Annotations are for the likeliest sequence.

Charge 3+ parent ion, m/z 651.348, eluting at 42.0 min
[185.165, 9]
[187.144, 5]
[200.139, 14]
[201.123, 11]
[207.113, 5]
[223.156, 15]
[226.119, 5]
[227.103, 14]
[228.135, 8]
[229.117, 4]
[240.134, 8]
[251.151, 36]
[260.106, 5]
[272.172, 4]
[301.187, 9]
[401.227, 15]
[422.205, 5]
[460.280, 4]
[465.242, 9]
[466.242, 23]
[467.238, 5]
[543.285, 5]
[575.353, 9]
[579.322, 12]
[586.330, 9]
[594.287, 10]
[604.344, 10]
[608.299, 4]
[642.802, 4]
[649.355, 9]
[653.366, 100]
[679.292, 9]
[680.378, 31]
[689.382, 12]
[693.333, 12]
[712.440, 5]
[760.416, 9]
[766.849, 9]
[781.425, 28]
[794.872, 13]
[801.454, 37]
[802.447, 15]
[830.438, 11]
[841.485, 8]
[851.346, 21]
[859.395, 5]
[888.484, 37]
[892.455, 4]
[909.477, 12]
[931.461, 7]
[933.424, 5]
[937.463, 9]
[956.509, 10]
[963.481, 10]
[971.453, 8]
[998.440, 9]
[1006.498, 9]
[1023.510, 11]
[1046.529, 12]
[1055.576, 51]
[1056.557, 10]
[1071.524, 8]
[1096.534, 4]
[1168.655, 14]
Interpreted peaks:
ion	m/z
b2	200.139
y3	466.242
y4	579.322
b6-H2O	586.330
b6	604.344
y5	680.378
y6	781.425
a8	802.447
b8	830.438
y7-NH3	892.455
y7	909.477
y8-NH3	1006.498
y8	1023.510
Top hit: AKFVGTPEVNQTTLYQR [0.99]
Calculated mass: 1951.0163 Da
Backbone bonds with an ion: 9 of 16
Protein match: Metalloproteinase inhibitor 1 (TIMP1, P01033)
Protein positions: 44-60
Protein's organism: Homo sapiens

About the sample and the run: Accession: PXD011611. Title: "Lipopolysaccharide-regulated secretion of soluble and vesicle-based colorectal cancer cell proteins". The sample was taken from Homo sapiens. Conditions of this sample: health: colorectal cancer. Protease: trypsin. MS instrument: Q Exactive | fragmentation: HCD.